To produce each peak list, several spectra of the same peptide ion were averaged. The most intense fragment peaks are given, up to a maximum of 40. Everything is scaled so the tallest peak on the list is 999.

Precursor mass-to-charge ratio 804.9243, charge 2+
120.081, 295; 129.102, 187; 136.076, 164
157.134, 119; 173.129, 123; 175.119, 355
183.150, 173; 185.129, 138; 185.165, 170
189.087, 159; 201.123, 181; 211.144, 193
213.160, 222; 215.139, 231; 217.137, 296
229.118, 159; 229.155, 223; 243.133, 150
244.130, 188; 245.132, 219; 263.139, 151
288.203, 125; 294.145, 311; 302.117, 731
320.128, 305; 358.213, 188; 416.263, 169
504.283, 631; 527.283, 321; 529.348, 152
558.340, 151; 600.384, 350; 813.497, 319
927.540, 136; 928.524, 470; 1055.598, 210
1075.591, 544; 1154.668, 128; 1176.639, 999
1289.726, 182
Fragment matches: 175.119 (y1+ +R), 288.203 (y2+ +I), 416.263 (y3+ +Q), 529.348 (y4+ +L), 600.384 (y5+ +A), 813.497 (y7+ +NV), 928.524 (y8+ +D), 1075.591 (y9+ +F), 1176.639 (y10+ +T), 1289.726 (y11+ +I), 189.087 (b2+ +ST), 320.128 (b3+ +M), 302.117 (b3-H2O+), 157.134 (int(AL-CO)), 185.129 (int(AL)), 215.139 (int(IT)), 217.137 (int(MI-CO)), 245.132 (int(MI)), 120.081 (imm(F))
Candidate: STMITFDNVALQIR
Estimated confidence: near certain, 99%
Calculated mass: 1607.8341 Da
Matched intensity: 59%
From protein: Protein YmcF (ymcF, P0DPC8)
Order not shown by the fragments: S1-T2, N8-V9

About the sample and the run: Species sampled: Escherichia coli. Fragmentation = HCD.